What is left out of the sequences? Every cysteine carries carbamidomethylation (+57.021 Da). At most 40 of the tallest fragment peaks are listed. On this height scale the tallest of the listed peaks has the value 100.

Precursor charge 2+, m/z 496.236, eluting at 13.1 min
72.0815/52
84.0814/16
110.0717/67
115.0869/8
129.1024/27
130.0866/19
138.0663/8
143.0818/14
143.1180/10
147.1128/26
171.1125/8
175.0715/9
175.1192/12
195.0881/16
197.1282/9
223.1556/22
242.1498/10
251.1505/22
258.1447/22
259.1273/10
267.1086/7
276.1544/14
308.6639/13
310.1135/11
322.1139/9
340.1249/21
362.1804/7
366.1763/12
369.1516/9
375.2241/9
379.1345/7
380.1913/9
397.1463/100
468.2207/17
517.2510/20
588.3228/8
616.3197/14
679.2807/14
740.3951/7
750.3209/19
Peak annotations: 175.1192 [y1], 679.2807 [y5], 750.3209 [y6], 143.0818 [b2], 242.1498 [b3], 115.0869 [a2], 72.0815 [Imm-V]
Putative IDs:
  AAVATENCR (near certain, 98%)
Modifications: only the fixed ones
Elemental formula: C38H66N14O15S
Calculated mass: 990.4553 Da
Bonds covered: 4 of 8
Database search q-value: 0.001
Protein: TraB domain-containing protein (CELE_F38A5.2, H2KZA2)
Taxon: Caenorhabditis elegans
Precursor neutral mass: 990.457 Da
Residues whose order the peaks leave open: T5-C8

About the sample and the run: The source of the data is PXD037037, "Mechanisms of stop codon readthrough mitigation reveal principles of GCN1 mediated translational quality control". Organisms in this study: Caenorhabditis elegans and Homo sapiens. The peptides result from digestion with trypsin. Acquired on Q Exactive HF with HCD.